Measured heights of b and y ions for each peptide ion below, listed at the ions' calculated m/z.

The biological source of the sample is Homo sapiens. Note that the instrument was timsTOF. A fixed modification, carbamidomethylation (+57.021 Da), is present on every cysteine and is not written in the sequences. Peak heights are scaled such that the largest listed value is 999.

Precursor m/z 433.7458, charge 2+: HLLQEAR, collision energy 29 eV
	246.156   100 y2
	251.150   210 b2
	364.234   189 b3
	375.199   249 y3
	492.293   137 b4
	503.257   244 y4
	616.341   999 y5
	621.336   71 b5
	692.373   103 b6
	729.425   536 y6

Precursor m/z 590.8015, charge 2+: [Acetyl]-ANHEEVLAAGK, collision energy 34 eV
	275.171   521 y3
	346.208   999 y4
	365.157   257 b3
	459.293   509 y5
	494.199   558 b4
	558.361   576 y6
	623.242   441 b5
	687.404   251 y7
	722.310   791 b6
	816.446   484 y8
	835.394   337 b7
	906.432   496 b8
	953.505   215 y9
	977.469   331 b9
	1067.548   484 y10

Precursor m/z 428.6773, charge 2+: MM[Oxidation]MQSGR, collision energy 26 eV
	232.140   134 y2
	279.083   107 b2
	319.172   370 y3
	410.124   102 b3
	447.231   360 y4
	578.271   999 y5
	725.307   203 y6

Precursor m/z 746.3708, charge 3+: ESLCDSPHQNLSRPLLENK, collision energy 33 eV
	261.156   439 y2
	330.166   285 b3
	435.264   770 y7++
	490.197   360 b4
	605.224   285 b5
	656.373   443 y11++
	692.256   350 b6
	713.419   369 y6
	724.902   443 y12++
	762.847   271 b13++
	773.428   593 y13++
	816.944   425 y14++
	874.458   280 y15++
	924.457   518 b16++
	926.367   327 b8
	954.473   999 y16++
	956.552   163 y8
	988.978   840 b17++
	1011.015   224 y17++
	1046.000   598 b18++
	1054.531   285 y18++
	1183.679   205 y10

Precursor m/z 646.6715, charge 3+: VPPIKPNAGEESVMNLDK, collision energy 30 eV
	375.224   267 y3
	407.265   211 b4
	468.229   162 y8++
	489.267   150 y4
	502.282   111 b10++
	532.750   176 y9++
	535.360   86 b5
	566.803   123 b11++
	610.320   158 b12++
	620.307   213 y5
	702.327   96 y13++
	719.376   142 y6
	766.375   205 y14++
	806.408   86 y7
	871.443   999 y16++
	896.451   189 b17++
	919.969   275 y17++
	935.450   220 y8
	1003.557   76 b10
	1064.493   90 y9
	1121.514   137 y10
	1132.600   51 b11
	1219.632   103 b12
	1306.594   103 y12
	1403.647   154 y13
	1531.742   72 y14

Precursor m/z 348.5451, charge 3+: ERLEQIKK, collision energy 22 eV
	275.208   350 y2
	286.151   423 b2
	388.292   827 y3
	399.235   413 b3
	457.793   443 y7++
	516.350   256 y4
	528.278   350 b4
	645.393   172 y5
	656.336   999 b5
	769.420   556 b6

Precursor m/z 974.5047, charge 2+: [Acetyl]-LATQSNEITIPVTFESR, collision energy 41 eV
	227.139   239 b2
	262.151   129 y2
	391.194   129 y3
	456.245   196 b4
	538.262   116 y4
	543.277   230 b5
	639.310   355 y5
	657.320   62 b6
	786.363   153 b7
	835.431   999 y7
	899.447   217 b8
	948.515   207 y8
	1000.495   202 b9
	1049.563   280 y9
	1113.579   108 b10
	1162.647   60 y10
	1210.631   86 b11
	1291.689   67 y11
	1405.732   149 y12
	1492.764   138 y13
	1620.823   99 y14

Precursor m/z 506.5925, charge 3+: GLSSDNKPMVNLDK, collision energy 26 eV
	262.140   141 y2
	345.177   155 b4
	375.224   188 y3
	408.718   274 y7++
	489.267   62 y4
	529.787   190 y9++
	587.300   47 y10++
	588.335   88 y5
	630.816   254 y11++
	674.332   999 y12++
	702.342   283 b7
	799.394   51 b8
	816.428   360 y7

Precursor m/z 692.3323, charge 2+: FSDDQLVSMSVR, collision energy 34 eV
	235.108   102 b2
	350.135   230 b3
	361.219   282 y3
	465.162   247 b4
	492.260   263 y4
	579.292   999 y5
	593.220   429 b5
	678.360   737 y6
	706.304   301 b6
	791.444   496 y7
	805.373   346 b7
	892.405   247 b8
	919.503   327 y8
	1034.530   160 y9
	1110.477   227 b10
	1149.557   266 y10
	1236.589   115 y11

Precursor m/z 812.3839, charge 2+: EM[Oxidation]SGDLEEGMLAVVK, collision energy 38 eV
	246.181   267 y2
	277.085   403 b2
	345.250   350 y3
	364.117   502 b3
	416.287   434 y4
	421.139   675 b4
	529.371   392 y5
	536.166   241 b5
	649.250   424 b6
	660.411   685 y6
	717.433   999 y7
	778.292   314 b7
	846.475   434 y8
	907.335   439 b8
	975.518   157 y9
	1088.602   298 y10
	1095.397   220 b10
	1203.629   303 y11
	1260.650   204 y12
	1279.518   272 b12
	1347.682   282 y13

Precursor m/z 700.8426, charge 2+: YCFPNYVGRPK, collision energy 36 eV
	244.166   721 y2
	324.101   647 b2
	400.267   412 y3
	457.288   736 y4
	471.170   236 b3
	556.357   356 y5
	682.265   180 b5
	719.420   305 y6
	833.463   319 y7
	845.329   319 b6
	930.516   999 y8
	944.397   116 b7
	1077.584   430 y9
	1157.520   185 b9